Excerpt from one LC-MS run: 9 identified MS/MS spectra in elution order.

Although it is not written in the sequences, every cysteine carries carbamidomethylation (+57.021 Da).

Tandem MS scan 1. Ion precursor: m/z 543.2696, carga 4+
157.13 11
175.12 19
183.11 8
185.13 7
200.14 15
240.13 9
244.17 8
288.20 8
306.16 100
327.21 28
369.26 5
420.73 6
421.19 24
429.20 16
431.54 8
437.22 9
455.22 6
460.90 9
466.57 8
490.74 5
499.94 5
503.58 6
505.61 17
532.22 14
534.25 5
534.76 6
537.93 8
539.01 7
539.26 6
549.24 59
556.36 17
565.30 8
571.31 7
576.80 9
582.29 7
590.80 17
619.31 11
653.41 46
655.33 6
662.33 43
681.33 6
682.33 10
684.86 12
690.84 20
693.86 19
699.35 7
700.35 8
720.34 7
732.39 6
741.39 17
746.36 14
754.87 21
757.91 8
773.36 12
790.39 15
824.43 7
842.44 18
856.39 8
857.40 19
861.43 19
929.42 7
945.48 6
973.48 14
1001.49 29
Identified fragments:
175.12  y1
306.16  y2
421.19  y3
549.24  y4
662.33  y5
790.39  y6
861.43  y7
929.42  y15(2+)
681.33  y17(3+)
200.14  b2
571.31  b5
700.35  b6
590.80  b10(2+)
437.22  b11(3+)
690.84  b12(2+)
460.90  b12(3+)
754.87  b13(2+)
503.58  b13(3+)
532.22  y4-NH3
773.36  y6-NH3
856.39  y14-NH3(2+)
183.11  b2-NH3
582.29  b10-NH3(2+)
746.36  b13-NH3(2+)
539.01  precursor-NH3(4+)
157.13  internal AL-CO
185.13  internal AL
539.26  precursor-NH3(4+) M+1
Top candidate: KALEEETKNHEAQIQDMR
Probability: 99%
Not ruled out: none
Bonds covered: 13 of 17 | Order taken from the database: T7-H10

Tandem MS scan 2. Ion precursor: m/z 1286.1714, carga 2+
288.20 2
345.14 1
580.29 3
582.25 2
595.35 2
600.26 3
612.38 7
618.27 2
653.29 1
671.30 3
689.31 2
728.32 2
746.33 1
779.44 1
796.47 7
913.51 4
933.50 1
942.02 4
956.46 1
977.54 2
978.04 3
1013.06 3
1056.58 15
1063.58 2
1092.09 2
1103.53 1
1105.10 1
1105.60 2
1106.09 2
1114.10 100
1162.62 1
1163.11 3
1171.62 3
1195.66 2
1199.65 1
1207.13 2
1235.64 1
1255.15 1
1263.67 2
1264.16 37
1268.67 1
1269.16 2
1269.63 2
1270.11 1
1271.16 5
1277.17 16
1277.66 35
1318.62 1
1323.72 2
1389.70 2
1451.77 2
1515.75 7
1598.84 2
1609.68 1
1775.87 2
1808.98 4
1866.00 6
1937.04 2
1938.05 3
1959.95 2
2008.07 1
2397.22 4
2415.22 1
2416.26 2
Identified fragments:
288.20  y2
612.38  y6
796.47  y8
1056.58  y10
913.51  y16(2+)
942.02  y17(2+)
977.54  y18(2+)
1013.06  y19(2+)
1063.58  y20(2+)
1114.10  y21(2+)
1171.62  y22(2+)
1207.13  y23(2+)
1235.64  y24(2+)
345.14  b4
618.27  b7
689.31  b8
746.33  b9
956.46  b11
1103.53  b12
1515.75  b15
1775.87  b17
1959.95  b19
2397.22  b24
595.35  y6-NH3
779.44  y8-NH3
1195.66  y11-NH3
1323.72  y12-NH3
1451.77  y13-NH3
1598.84  y14-NH3
1808.98  y16-NH3
1866.00  y17-NH3
933.50  y17-NH3(2+)
1937.04  y18-NH3
2008.07  y19-NH3
1105.10  y21-H2O(2+)
1162.62  y22-H2O(2+)
1163.11  y22-NH3(2+)
600.26  b7-H2O
671.30  b8-H2O
728.32  b9-H2O
1277.17  precursor-H2O(2+)
1277.66  precursor-NH3(2+)
978.04  y18(2+) M+1
1105.60  y21-H2O(2+) M+1
1938.05  y18-NH3 M+1
Top candidate: TGADTTAAGPLFQQRPYPSPGAVLR
Probability: 99%
Not ruled out: none
Bonds covered: 16 of 24 | Order taken from the database: P10-L11, Q13-R15, P16-Y17, P18-S19, P20-V23

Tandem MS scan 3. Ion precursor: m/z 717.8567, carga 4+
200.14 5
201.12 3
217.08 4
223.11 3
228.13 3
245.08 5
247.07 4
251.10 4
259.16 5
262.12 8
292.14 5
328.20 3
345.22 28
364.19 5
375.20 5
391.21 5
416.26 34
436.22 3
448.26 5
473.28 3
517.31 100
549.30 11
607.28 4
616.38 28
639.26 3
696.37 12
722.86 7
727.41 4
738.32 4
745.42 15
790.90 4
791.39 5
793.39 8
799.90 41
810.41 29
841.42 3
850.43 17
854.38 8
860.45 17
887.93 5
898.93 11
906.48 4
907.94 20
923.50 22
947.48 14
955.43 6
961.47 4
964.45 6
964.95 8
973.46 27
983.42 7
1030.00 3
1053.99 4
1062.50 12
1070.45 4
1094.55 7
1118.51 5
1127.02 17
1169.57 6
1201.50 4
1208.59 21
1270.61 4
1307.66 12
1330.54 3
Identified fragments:
345.22  y3
416.26  y4
517.31  y5
259.16  y5(2+)
616.38  y6
745.42  y7
860.45  y8
947.48  y9
1094.55  y10
1208.59  y11
1307.66  y12
722.86  y13(2+)
799.90  y15(2+)
850.43  y16(2+)
907.94  y17(2+)
973.46  y18(2+)
1030.00  y19(2+)
436.22  b4
549.30  b5
696.37  b6
810.41  b7
923.50  b8
1169.57  b10
1270.61  b11
887.93  b16(2+)
961.47  b17(2+)
1062.50  b19(2+)
1127.02  b20(2+)
328.20  y3-NH3
727.41  y7-H2O
790.90  y15-H2O(2+)
791.39  y15-NH3(2+)
841.42  y16-H2O(2+)
898.93  y17-H2O(2+)
964.45  y18-H2O(2+)
964.95  y18-NH3(2+)
793.39  b7-NH3
906.48  b8-NH3
1053.99  b19-NH3(2+)
1118.51  b20-NH3(2+)
200.14  internal NI-CO
201.12  internal VT
217.08  internal DT
223.11  internal SY-CO
228.13  internal NI
245.08  internal DE
247.07  internal MD
251.10  internal SY
262.12  internal FN
292.14  internal PGH
364.19  internal SYL
375.20  internal LFN
391.21  internal PGHV
Top candidate: GKSYLFNIMDTPGHVNFSDEVTAGLR
Probability: 99%
Not ruled out: none
Bonds covered: 19 of 25 | Order taken from the database: G1-Y4, P12-G13, G24-R26

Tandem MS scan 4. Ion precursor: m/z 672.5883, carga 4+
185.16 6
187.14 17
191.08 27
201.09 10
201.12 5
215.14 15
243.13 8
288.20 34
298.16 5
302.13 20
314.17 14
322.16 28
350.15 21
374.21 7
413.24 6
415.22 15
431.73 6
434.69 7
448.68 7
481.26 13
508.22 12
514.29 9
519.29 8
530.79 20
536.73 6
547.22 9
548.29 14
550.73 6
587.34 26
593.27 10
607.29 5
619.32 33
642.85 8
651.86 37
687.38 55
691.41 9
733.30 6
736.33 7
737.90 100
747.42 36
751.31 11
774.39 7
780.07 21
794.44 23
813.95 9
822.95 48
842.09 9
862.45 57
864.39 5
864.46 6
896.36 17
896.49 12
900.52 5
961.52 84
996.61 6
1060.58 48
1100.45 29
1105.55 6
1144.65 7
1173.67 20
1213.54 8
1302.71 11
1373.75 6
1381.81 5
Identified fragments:
288.20  y2
548.29  y4
619.32  y5
747.42  y6
374.21  y6(2+)
862.45  y7
431.73  y7(2+)
961.52  y8
481.26  y8(2+)
1060.58  y9
530.79  y9(2+)
1173.67  y10
587.34  y10(2+)
1302.71  y11
651.86  y11(2+)
1373.75  y12
687.38  y12(2+)
737.90  y13(2+)
794.44  y14(2+)
822.95  y15(2+)
896.49  y16(2+)
1105.55  y19(2+)
780.07  y20(3+)
842.09  y21(3+)
350.15  b2
607.29  b4
736.33  b5
896.36  b6
448.68  b6(2+)
1100.45  b8
550.73  b8(2+)
1213.54  b9
642.85  y11-H2O(2+)
813.95  y15-H2O(2+)
322.16  a2
187.14  internal LT-CO
201.09  internal AE
215.14  internal LT
243.13  internal EL
302.13  internal TAE
314.17  internal AEL
413.24  internal AELV
415.22  internal LTAE
547.22  internal KEEC
Top candidate: YWKEECFGLTAELVVDKAMELR
Probability: 99%
Not ruled out: none
Bonds covered: 19 of 21 | Order taken from the database: M19-E20, L21-R22

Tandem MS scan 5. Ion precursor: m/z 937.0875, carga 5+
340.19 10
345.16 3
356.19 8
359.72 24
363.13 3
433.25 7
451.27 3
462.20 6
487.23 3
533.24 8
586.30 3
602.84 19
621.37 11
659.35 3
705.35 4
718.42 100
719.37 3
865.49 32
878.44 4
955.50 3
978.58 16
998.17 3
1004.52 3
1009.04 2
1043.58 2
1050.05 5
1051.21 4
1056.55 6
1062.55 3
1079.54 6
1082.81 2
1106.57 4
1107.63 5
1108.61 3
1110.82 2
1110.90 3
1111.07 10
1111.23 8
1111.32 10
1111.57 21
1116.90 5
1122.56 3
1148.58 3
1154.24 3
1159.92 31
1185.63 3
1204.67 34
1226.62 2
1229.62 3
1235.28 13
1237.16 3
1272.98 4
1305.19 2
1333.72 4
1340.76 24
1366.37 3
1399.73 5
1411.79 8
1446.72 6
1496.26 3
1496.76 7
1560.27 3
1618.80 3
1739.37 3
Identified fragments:
451.27  y3
621.37  y5
718.42  y6
359.72  y6(2+)
865.49  y7
433.25  y7(2+)
978.58  y8
1107.63  y9
1204.67  y10
602.84  y10(2+)
1333.72  y11
356.19  b3
487.23  b4
586.30  b5
1185.63  b21(2+)
955.50  b25(3+)
1004.52  b26(3+)
1062.55  b28(3+)
1116.90  b29(3+)
1739.37  b30(2+)
1159.92  b30(3+)
1235.28  b32(3+)
1272.98  b33(3+)
340.19  internal PEL
345.16  internal NMV
Top candidate: IQNMVGSCDVKFPIRLEGLVLTHQQFSSYEPELFPGLIYR
Probability: 90%
Not ruled out: none
Bonds covered: 15 of 39 | Order taken from the database: I1-N3, G6-L21, T22-Q25, G36-L37, I38-R40

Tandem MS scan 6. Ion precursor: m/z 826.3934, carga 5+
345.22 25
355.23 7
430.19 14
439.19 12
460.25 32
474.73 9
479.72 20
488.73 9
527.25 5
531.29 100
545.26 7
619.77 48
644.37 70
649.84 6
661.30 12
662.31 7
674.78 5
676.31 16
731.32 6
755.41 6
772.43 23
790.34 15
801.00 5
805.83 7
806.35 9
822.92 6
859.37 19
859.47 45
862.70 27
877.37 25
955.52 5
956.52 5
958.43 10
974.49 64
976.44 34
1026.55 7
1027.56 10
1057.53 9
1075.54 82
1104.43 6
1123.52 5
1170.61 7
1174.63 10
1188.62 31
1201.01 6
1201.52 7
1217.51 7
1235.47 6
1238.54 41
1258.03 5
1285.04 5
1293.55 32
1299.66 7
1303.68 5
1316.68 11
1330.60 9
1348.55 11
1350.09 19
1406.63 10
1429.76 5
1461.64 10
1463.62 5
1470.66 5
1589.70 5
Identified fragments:
345.22  y3
460.25  y4
531.29  y5
644.37  y6
772.43  y7
859.47  y8
974.49  y9
1075.54  y10
1188.62  y11
1316.68  y12
1429.76  y13
661.30  b6
790.34  b7
877.37  b8
439.19  b8(2+)
976.44  b9
488.73  b9(2+)
1123.52  b10
1238.54  b11
619.77  b11(2+)
676.31  b12(2+)
806.35  b14(2+)
1201.01  b20(2+)
801.00  b20(3+)
1258.03  b21(2+)
1293.55  b22(2+)
862.70  b22(3+)
1350.09  b23(2+)
1406.63  b24(2+)
1470.66  b25(2+)
755.41  y7-NH3
1057.53  y10-H2O
1170.61  y11-H2O
1299.66  y12-NH3
649.84  y12-H2O(2+)
859.37  b8-H2O
430.19  b8-H2O(2+)
958.43  b9-H2O
479.72  b9-H2O(2+)
1285.04  b22-NH3(2+)
355.23  internal LLQ
Top candidate: CTDKGVESVFDIMEMEDEERNALLQLTDSQIADVAR
Probability: 99%
Not ruled out: none
Bonds covered: 22 of 35 | Order taken from the database: C1-V6, M13-E14, M15-R20, V34-R36

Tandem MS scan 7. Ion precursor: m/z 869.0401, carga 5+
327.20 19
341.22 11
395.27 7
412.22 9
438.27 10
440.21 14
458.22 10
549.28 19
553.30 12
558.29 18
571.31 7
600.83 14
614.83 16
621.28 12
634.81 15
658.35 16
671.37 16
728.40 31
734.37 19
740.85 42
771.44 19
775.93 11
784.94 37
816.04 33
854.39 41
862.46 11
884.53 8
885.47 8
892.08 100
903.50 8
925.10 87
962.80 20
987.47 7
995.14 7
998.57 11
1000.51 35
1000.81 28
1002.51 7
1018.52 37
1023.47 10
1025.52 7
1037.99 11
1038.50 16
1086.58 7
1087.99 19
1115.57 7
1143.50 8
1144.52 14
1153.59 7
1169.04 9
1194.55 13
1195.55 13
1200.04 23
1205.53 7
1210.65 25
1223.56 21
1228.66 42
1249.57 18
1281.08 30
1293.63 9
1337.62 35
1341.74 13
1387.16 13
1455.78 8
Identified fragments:
621.28  y5
734.37  y6
862.46  y7
1025.52  y8
1153.59  y9
634.81  y10(2+)
740.85  y12(2+)
1023.47  y16(2+)
1087.99  y17(2+)
1144.52  y18(2+)
1223.56  y20(2+)
816.04  y20(3+)
1281.08  y21(2+)
854.39  y21(3+)
1337.62  y22(2+)
892.08  y22(3+)
1387.16  y23(2+)
925.10  y23(3+)
962.80  y24(3+)
1000.81  y25(3+)
458.22  b5
571.31  b6
903.50  b9
1018.52  b10
1115.57  b11
558.29  b11(2+)
1228.66  b12
614.83  b12(2+)
1341.74  b13
671.37  b13(2+)
1455.78  b14
728.40  b14(2+)
784.94  b15(2+)
440.21  b5-H2O
553.30  b6-H2O
1000.51  b10-H2O
549.28  b11-H2O(2+)
1210.65  b12-H2O
775.93  b15-H2O(2+)
327.20  internal NLV
341.22  internal LLN
438.27  internal PLLN
Top candidate: EASGILKGFDPLLNLVLDGTIEYMRDPDDQYKLTEDTR
Probability: 99%
Not ruled out: none
Bonds covered: 22 of 37 | Order taken from the database: E1-I5, K7-F9, G19-T20, Y23-D26, P27-D28, T34-R38

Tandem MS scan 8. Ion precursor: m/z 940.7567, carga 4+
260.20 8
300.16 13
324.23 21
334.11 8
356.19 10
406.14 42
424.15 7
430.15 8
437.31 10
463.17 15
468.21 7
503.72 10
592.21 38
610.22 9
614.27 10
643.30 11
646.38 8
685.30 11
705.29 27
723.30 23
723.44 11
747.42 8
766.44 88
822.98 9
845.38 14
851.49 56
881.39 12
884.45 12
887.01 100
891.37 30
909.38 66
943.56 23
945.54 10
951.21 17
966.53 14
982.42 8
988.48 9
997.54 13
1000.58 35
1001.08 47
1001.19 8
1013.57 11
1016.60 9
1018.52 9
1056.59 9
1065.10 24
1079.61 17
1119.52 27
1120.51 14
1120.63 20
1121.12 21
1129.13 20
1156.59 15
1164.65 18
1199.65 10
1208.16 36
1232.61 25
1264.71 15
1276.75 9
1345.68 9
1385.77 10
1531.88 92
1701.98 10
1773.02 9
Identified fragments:
260.20  y2
646.38  y5
1016.60  y8
1276.75  y10
1531.88  y13
766.44  y13(2+)
822.98  y14(2+)
1701.98  y15
851.49  y15(2+)
1773.02  y16
887.01  y16(2+)
943.56  y17(2+)
1000.58  y18(2+)
1065.10  y19(2+)
1129.13  y20(2+)
1164.65  y21(2+)
1208.16  y22(2+)
1264.71  y23(2+)
951.21  y26(3+)
424.15  b3
610.22  b5
723.30  b6
909.38  b7
1119.52  b9
1232.61  b10
1345.68  b11
1056.59  y19-NH3(2+)
1199.65  y22-NH3(2+)
406.14  b3-H2O
463.17  b4-H2O
592.21  b5-H2O
705.29  b6-H2O
845.38  b7-CH4SO
891.37  b7-H2O
881.39  a7
300.16  internal GEL
324.23  internal PLL
334.11  internal M(ox)GE
356.19  internal NIAG
437.31  internal PLLL
1001.08  y18(2+) M+1
Top candidate: EFM(ox)GELWPLLLSAQENIAGIPSAFLELKKEEIK
Probability: 99%
Not ruled out: none
Bonds covered: 20 of 32 | Order taken from the database: E1-M3, G4-E5, P8-L9, P21-A23, F24-L25, E26-K28, K29-E31, I32-K33

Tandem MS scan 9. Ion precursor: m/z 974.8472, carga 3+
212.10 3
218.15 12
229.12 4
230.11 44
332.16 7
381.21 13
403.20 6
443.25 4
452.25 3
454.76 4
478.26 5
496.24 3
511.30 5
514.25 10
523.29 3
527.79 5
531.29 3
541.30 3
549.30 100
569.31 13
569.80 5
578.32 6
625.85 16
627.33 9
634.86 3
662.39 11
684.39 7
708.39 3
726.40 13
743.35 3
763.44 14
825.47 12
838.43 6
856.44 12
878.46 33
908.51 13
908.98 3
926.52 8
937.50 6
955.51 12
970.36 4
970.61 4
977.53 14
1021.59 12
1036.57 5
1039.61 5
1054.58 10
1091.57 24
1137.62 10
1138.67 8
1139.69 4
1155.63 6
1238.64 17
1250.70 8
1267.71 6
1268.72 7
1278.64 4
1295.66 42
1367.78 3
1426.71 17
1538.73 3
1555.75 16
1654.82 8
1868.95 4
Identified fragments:
218.15  y2
381.21  y3
452.25  y4
549.30  y5
662.39  y6
763.44  y7
878.46  y8
977.53  y9
1091.57  y10
1238.64  y11
1295.66  y12
1426.71  y13
1555.75  y14
1654.82  y15
1868.95  y17
230.11  b2
541.30  b5
743.35  b7
856.44  b8
955.51  b9
1054.58  b10
1155.63  b11
1268.72  b12
1367.78  b13
1278.64  y12-NH3
1538.73  y14-NH3
212.10  b2-H2O
523.29  b5-H2O
838.43  b8-H2O
937.50  b9-H2O
1036.57  b10-H2O
1137.62  b11-H2O
1250.70  b12-H2O
229.12  internal DI
332.16  internal PAY
403.20  internal PAYA
443.25  internal TLVE
514.25  internal PTLSD
627.33  internal PTLSDI
Top candidate: TQPTLSDIVVTLVEMGFNVDTLPAYAK
Probability: 99%
Not ruled out: none
Bonds covered: 21 of 26 | Order taken from the database: T1-Q2, P3-L5, S6-D7, A26-K27

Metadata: The sample material stems from Homo sapiens. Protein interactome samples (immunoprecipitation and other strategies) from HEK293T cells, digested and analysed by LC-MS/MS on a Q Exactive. Sample conditions: strain: HEK293T; material: cells; treatment: control immunoprecipitation. Proteins were subjected to digestion with trypsin. Fragmented by HCD.